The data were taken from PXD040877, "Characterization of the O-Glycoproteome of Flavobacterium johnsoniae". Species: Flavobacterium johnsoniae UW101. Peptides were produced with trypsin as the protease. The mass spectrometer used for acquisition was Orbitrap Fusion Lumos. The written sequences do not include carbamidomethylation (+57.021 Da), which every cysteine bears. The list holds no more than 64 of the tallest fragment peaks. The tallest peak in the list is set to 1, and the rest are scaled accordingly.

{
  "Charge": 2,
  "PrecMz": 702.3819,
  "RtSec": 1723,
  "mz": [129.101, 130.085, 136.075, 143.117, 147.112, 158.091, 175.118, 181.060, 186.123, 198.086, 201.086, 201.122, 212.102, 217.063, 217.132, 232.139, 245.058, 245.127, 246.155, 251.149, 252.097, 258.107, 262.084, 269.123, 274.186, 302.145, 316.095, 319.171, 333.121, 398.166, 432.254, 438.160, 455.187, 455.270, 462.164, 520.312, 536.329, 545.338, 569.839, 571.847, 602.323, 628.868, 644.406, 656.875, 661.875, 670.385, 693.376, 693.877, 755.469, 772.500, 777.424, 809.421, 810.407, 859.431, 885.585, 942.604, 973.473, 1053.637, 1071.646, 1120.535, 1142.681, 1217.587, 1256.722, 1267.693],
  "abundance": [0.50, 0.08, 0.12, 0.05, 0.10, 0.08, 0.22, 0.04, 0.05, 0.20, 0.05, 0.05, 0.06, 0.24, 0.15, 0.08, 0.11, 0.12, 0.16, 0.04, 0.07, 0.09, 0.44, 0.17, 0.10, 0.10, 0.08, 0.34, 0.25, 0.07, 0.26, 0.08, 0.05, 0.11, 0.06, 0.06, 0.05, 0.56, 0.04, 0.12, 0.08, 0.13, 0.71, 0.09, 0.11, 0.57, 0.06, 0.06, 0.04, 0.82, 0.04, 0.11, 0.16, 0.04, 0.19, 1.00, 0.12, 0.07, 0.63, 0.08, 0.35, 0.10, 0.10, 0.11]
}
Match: M[Oxidation]NAEGIKVLISGR (confidence 99%)
Modifications: oxidation on M1 | Molecular formula: C59H106N18O19S | Intensity explained: 72% | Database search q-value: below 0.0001 | Protein: Small ribosomal subunit protein uS3 (rpsC, A5FMZ4) | Precursor neutral mass: 1402.749 Da
Identified fragments: 158.091 [y1-NH3], 175.118 [y1], 198.086 [b2-CH4SO], 201.086 [internal-AE], 201.122 [internal-IS], 232.139 [y2], 245.058 [b2-NH3], 258.107 [internal-AEG], 262.084 [b2], 269.123 [b3-CH4SO], 302.145 [y3-NH3], 316.095 [b3-NH3], 319.171 [y3], 333.121 [b3], 398.166 [b4-CH4SO], 432.254 [y4], 455.187 [b5-CH4SO], 462.164 [b4], 536.329 [y10++], 545.338 [y5], 571.847 [y11++], 628.868 [y12++], 644.406 [y6], 670.385 [p-CH4SO++], 693.376 [p-H2O++], 693.877 [p-NH3++], 755.469 [y7-NH3], 772.500 [y7], 859.431 [b8], 885.585 [y8], 942.604 [y9], 1053.637 [y10-H2O], 1071.646 [y10], 1142.681 [y11], 1256.722 [y12]